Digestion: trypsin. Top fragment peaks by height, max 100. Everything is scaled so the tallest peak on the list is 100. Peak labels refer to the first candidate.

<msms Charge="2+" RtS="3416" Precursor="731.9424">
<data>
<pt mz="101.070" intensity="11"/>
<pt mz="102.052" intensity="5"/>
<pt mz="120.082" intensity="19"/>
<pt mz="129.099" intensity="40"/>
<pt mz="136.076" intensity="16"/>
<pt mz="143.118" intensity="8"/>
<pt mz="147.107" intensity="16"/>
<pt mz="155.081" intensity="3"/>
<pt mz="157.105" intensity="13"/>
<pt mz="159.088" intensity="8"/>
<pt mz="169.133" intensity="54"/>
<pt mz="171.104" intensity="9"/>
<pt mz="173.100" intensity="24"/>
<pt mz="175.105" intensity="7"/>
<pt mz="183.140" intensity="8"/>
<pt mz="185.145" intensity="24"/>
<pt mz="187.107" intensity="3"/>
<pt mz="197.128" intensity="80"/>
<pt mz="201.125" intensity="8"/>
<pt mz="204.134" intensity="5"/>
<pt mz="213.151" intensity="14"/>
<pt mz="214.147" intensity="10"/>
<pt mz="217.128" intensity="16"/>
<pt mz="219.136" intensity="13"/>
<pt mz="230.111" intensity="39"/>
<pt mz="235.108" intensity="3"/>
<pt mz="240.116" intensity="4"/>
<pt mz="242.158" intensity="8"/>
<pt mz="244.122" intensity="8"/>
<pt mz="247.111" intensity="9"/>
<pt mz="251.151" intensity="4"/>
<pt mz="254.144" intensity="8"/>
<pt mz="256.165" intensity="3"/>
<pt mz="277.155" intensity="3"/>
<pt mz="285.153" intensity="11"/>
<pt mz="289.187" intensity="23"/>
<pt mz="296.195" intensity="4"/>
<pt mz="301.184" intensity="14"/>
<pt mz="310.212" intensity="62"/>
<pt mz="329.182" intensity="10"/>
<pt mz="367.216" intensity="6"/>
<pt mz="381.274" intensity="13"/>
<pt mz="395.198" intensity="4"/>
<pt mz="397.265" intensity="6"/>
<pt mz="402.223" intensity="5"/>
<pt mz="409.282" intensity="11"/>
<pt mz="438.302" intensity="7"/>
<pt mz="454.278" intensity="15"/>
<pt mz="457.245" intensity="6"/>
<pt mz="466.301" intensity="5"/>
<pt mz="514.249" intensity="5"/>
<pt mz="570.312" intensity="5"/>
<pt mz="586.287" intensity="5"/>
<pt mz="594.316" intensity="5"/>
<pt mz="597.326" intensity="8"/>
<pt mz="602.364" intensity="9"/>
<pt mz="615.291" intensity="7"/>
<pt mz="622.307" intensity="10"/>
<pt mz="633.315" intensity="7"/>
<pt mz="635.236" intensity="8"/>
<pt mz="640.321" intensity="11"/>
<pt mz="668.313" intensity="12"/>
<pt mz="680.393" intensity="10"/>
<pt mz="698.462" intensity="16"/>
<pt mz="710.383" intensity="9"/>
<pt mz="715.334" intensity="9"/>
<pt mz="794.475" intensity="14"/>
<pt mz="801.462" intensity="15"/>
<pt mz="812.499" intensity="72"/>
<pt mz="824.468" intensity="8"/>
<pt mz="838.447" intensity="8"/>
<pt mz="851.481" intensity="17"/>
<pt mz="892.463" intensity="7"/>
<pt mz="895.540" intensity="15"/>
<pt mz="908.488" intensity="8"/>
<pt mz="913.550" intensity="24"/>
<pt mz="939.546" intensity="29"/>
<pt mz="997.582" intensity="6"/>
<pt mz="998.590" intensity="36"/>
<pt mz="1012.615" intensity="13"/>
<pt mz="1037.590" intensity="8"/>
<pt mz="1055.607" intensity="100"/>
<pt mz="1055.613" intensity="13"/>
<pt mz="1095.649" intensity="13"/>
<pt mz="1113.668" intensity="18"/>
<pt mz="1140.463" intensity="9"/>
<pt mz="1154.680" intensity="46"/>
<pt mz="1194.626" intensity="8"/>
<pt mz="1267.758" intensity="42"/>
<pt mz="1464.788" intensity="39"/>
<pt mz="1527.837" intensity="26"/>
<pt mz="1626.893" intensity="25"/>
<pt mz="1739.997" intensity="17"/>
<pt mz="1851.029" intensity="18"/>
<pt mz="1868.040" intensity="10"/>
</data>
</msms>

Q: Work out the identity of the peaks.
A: 204.134: y_2, 454.278: y_4, 801.462: y_7, 997.582: y_9, 197.128: b_2, 310.212: b_3, 409.282: b_4, 466.301: b_5, 187.107: y_2-17, 169.133: a_2, 120.082: imm F

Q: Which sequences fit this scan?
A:
* PVLVGPVSFLHLGK: 98%

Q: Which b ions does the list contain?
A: b2, b3, b4 and b5.

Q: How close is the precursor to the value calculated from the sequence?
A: Taking 731.9427 as the calculated m/z, the error equals -0.4 ppm.

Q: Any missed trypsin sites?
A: Missed sites: 0.